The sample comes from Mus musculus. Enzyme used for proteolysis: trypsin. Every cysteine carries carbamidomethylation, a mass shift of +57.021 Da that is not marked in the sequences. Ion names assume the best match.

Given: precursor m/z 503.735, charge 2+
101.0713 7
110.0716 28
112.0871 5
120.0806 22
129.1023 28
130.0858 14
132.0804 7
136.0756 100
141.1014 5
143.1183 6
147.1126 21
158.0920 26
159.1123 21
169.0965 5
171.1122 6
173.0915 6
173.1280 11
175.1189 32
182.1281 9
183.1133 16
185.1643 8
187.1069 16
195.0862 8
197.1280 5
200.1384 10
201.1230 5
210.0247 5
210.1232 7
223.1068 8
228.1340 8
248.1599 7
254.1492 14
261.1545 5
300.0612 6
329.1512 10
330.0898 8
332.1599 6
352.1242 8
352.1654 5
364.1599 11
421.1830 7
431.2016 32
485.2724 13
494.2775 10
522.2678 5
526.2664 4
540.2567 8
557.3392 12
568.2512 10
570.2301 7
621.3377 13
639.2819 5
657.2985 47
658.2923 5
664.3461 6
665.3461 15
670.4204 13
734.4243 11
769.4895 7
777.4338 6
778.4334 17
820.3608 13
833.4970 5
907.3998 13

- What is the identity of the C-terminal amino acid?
  Alanine, i.e. A.

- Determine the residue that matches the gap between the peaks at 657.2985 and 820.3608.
  A gap of 163.0623 fits tyrosine (Y), residue mass 163.0633.

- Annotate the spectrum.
  136.0756 -> Imm-Y, 657.2985 -> y6, 431.2016 -> y4, 110.0716 -> Imm-H, 120.0806 -> Imm-F, 159.1123 -> a2, 187.1069 -> b2, 820.3608 -> y7, 907.3998 -> y8, 364.1599 -> internal PEH, 329.1512 -> y6++, 568.2512 -> internal PEHGF, 421.1830 -> internal PEHG, 332.1599 -> b3-H2O, 639.2819 -> y6-H2O, 169.0965 -> b2-H2O

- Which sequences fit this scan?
  1. VSYPEHGFA 95%

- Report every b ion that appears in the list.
  b2.